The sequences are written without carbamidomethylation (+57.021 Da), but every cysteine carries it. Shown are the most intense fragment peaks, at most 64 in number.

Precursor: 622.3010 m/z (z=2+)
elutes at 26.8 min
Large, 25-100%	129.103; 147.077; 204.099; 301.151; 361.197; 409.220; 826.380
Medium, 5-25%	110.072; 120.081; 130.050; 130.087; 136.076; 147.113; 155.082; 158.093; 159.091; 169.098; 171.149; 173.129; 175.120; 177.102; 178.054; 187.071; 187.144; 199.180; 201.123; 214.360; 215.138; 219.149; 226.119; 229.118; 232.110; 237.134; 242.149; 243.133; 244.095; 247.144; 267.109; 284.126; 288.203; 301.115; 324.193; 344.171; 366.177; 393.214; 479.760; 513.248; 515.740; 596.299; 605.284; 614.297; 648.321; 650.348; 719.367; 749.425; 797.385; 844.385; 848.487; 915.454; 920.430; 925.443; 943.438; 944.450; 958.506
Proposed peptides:
  VHEFTETVPGQ, secure
PTMs: none | Error: -0.5 ppm | From protein: Translation initiation factor eIF2B subunit gamma (eif2b3, Q7ZTY5) | Protein positions: 139-149 | Stretches of unproven order: V1-H2, E6-T7
Peak annotations: imm H 110.07 | imm F 120.08 | y1-NH3 130.05 | y1 147.08 | y2-NH3 187.07 | y2 204.10 | b2 237.13 | y3-NH3 284.13 | y3 301.15 | b3 366.18 | b4 513.25 | b5 614.30 | b7-H2O 826.38 | b7 844.39 | b8-H2O 925.44

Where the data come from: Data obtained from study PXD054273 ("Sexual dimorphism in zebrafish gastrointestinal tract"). Taxon: Danio rerio. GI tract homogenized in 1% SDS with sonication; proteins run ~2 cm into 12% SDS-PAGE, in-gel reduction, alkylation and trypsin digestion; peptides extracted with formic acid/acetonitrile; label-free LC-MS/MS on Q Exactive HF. Protease for the digest: trypsin. Spectra from Q Exactive HF, fragmentation method HCD.